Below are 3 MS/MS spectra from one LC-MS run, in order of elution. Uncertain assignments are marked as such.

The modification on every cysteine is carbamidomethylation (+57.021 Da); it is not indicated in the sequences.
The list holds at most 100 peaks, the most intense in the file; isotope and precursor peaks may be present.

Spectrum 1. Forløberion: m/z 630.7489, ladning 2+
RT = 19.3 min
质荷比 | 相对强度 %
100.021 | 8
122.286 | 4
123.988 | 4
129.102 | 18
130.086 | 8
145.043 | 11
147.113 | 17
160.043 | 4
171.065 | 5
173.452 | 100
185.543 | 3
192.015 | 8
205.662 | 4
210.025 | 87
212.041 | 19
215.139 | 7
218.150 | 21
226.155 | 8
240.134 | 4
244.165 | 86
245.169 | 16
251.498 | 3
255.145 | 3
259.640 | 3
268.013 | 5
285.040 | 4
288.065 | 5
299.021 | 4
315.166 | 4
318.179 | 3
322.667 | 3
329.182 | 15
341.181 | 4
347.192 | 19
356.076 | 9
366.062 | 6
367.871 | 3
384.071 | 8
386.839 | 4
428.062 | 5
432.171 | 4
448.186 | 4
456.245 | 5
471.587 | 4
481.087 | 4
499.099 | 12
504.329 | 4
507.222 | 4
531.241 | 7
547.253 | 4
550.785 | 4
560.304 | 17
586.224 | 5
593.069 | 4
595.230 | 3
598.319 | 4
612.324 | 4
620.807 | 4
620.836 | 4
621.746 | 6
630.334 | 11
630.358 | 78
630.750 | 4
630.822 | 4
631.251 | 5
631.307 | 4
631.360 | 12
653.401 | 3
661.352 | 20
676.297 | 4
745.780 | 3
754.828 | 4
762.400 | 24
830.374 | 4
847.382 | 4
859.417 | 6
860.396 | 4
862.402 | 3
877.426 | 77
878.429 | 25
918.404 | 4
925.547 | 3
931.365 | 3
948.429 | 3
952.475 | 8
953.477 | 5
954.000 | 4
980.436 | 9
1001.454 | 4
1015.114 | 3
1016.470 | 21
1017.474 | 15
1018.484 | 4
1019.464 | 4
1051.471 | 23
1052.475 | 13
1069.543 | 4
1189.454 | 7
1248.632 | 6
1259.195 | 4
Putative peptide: unknown
A peptide near this m/z would explain some peaks: VSNM[+15.9949]VEKPDPK, 2+, precursor 630.32. Ions: y1 147.113; y2 244.165; b4 448.186; y4 456.245; b5 547.253; b6 676.297; b9 1016.470

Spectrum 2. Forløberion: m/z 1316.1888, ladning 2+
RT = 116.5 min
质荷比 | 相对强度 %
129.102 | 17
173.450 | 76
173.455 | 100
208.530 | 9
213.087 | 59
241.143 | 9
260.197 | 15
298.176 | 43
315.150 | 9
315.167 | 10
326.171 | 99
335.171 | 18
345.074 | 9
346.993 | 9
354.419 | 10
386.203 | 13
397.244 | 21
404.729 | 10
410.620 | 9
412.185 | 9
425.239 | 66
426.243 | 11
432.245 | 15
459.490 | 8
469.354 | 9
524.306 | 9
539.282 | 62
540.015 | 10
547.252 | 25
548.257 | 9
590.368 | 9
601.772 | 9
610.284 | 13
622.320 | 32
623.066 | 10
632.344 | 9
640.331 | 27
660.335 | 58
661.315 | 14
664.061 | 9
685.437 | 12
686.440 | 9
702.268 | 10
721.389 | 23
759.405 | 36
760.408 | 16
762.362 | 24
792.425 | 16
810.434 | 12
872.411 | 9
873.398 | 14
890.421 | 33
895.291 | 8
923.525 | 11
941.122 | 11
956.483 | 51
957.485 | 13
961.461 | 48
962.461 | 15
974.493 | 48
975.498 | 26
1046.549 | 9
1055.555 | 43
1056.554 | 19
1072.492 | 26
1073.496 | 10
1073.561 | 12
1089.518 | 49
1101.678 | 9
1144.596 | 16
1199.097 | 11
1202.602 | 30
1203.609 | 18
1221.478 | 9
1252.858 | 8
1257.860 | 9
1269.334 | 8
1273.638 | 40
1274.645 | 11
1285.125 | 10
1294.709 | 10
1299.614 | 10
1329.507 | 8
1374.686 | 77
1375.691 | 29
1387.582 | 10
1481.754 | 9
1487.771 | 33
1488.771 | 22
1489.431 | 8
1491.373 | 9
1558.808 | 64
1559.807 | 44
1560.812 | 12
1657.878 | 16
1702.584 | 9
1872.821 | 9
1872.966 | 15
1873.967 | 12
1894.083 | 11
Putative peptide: unassigned

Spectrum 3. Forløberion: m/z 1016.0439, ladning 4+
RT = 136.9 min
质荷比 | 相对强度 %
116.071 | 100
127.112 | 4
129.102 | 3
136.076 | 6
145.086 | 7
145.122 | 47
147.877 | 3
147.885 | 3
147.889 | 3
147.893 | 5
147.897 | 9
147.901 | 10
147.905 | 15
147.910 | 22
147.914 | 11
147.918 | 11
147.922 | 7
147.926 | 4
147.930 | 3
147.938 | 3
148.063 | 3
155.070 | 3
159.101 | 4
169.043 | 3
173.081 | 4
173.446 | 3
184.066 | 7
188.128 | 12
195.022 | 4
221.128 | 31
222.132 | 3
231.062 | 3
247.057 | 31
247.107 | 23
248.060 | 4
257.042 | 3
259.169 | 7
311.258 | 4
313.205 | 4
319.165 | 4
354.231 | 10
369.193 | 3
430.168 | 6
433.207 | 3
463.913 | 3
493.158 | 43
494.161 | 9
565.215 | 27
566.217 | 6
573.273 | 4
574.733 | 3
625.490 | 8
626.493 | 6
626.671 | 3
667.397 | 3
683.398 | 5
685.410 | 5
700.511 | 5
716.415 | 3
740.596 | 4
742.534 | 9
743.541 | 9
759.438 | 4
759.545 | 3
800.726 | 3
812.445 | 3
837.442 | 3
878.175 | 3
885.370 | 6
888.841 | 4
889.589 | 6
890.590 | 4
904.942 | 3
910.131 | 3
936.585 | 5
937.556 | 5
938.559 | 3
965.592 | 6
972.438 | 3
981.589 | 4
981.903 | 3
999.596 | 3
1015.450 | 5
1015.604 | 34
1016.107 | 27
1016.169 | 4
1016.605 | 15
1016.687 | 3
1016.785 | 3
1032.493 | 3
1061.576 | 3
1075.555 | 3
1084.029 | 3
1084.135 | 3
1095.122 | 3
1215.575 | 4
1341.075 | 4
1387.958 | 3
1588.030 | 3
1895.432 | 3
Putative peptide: unknown

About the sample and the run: Species listed for the study: Sulfurospirillum multivorans and Sulfurospirillum cavolei NBRC 109482. Cells lysed by bead mill; crude extract run briefly into SDS gel, band excised, reduced, alkylated, trypsin digested, ZipTip desalted; nano-LC C18 90 min gradient, Orbitrap Fusion DDA with HCD. The sample: material: cells; extract: crude extract, short SDS gel cleanup. Proteolysis: trypsin. Fragmentation by HCD; spectra measured on Orbitrap Fusion.